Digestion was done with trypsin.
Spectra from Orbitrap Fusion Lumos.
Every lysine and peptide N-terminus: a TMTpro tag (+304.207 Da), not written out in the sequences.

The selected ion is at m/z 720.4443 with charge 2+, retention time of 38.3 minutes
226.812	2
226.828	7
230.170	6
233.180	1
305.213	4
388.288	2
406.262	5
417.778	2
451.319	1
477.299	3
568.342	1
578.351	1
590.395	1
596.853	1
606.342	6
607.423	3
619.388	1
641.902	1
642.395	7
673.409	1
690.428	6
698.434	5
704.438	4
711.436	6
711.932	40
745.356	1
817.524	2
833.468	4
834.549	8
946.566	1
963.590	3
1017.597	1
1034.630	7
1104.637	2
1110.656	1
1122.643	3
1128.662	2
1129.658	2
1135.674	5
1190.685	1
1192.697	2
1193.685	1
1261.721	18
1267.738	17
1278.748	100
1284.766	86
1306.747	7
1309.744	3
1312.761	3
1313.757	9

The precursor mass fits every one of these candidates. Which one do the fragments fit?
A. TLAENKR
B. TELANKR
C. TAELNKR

Choose C, TAELNKR.

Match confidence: 0.95
Assigned peaks:
305.213  whole tag
406.262  b1
417.778  y4++
477.299  b2
578.351  a3
590.395  y2-NH3
606.342  b3
607.423  y2
704.438  y3-NH3
711.436  precursor-H2O++
711.932  precursor-NH3++
817.524  y4-NH3
833.468  b5
834.549  y4
946.566  y5-NH3
963.590  y5
1017.597  y6-NH3
1034.630  y6